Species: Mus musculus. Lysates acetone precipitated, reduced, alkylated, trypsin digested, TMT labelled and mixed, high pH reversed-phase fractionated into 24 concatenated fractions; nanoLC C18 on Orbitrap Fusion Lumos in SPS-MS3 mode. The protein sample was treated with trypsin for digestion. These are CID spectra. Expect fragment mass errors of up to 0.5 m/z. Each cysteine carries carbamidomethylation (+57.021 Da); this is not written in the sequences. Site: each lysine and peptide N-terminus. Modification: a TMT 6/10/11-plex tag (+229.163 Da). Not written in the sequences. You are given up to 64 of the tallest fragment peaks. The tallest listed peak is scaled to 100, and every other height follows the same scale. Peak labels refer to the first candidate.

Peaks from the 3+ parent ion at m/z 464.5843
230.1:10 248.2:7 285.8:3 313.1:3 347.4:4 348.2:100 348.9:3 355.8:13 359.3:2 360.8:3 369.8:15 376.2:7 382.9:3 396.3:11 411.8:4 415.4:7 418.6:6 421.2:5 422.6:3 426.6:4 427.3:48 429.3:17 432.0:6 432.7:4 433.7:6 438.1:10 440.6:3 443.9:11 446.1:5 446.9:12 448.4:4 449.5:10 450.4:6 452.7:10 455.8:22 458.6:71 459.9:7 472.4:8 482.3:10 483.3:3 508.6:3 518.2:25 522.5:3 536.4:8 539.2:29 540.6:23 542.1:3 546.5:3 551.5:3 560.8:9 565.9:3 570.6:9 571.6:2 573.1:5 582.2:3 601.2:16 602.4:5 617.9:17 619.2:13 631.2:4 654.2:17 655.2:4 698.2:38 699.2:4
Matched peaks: [(369.8, "b4²⁺"), (396.3, "y7²⁺"), (427.3, "b5²⁺"), (455.8, "b6²⁺"), (458.6, "prec-H2O³⁺"), (482.3, "y4"), (483.3, "y4+i"), (539.2, "y5"), (560.8, "b8²⁺"), (601.2, "b3"), (602.4, "b3+i"), (654.2, "y6"), (655.2, "y6+i")]
Suggested sequence: WGQHDGPLPR
Confidence: 95%
Precursor mass error: +0.1 ppm
Share of listed intensity explained: 35%
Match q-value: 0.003
Species: Mus musculus
Neutral mass: 1390.731 Da